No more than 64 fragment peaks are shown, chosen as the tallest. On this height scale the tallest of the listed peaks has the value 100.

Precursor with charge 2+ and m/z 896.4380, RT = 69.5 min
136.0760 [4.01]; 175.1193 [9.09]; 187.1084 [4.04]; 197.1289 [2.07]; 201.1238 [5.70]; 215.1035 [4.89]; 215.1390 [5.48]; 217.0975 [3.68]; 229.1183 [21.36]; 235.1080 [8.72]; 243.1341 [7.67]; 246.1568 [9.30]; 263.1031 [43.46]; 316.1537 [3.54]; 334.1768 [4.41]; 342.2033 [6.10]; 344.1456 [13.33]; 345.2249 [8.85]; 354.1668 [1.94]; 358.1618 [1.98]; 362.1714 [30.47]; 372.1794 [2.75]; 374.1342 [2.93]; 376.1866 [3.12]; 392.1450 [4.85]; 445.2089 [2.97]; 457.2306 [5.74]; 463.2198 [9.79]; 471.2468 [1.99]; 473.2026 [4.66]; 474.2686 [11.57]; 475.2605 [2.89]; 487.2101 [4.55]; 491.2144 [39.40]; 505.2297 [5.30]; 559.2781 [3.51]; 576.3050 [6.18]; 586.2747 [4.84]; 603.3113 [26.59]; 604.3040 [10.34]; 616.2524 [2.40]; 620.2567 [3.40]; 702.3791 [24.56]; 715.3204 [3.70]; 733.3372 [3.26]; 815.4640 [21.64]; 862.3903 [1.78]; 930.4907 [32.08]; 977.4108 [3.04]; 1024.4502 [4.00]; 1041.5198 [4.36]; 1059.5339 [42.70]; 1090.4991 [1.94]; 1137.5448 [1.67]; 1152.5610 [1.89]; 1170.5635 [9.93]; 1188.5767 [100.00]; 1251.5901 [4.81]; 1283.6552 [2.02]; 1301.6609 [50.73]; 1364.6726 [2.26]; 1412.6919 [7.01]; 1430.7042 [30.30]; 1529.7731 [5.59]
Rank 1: FDVEIEEDLVEEVAR
Confidence in the match: almost certain
Mods: none | Molecular formula: C78H122N18O30 | Bonds covered: 13 of 14 | Precursor neutral mass: 1790.861 Da
Identified fragments: 175.1193: y1 | 187.1084: internal DV-CO | 215.1035: internal DV | 215.1390: internal EI-CO | 229.1183: internal VE | 235.1080: a2 | 243.1341: internal EI | 246.1568: y2 | 263.1031: b2 | 334.1768: a3 | 342.2033: internal VEI | 344.1456: internal DVE | 345.2249: y3 | 354.1668: internal EIE-H2O | 358.1618: internal EDL | 362.1714: b3 | 372.1794: internal EIE | 457.2306: internal DVEI | 463.2198: a4 | 471.2468: internal VEIE | 473.2026: b4-H2O | 474.2686: y4 | 487.2101: internal IEED | 491.2144: b4 | 576.3050: a5 | 603.3113: y5 | 604.3040: b5 | 702.3791: y6 | 733.3372: b6 | 815.4640: y7 | 862.3903: b7 | 930.4907: y8 | 977.4108: b8 | 1041.5198: y9-H2O | 1059.5339: y9 | 1090.4991: b9 | 1170.5635: y10-H2O | 1188.5767: y10 | 1283.6552: y11-H2O | 1301.6609: y11 | 1412.6919: y12-H2O | 1430.7042: y12 | 1529.7731: y13
Apparently also in the isolation window: SLDIINLYDLEEEAR (2+, m/z 896.95): 201.1238: b2 | 316.1537: b3 | 1024.4502: y8 | 1137.5448: y9 | 1251.5901: y10 | 1364.6726: y11

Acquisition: The sample originates from Photorhabdus laumondii. Proteins were cut into peptides with trypsin. Acquisition instrument: Q Exactive.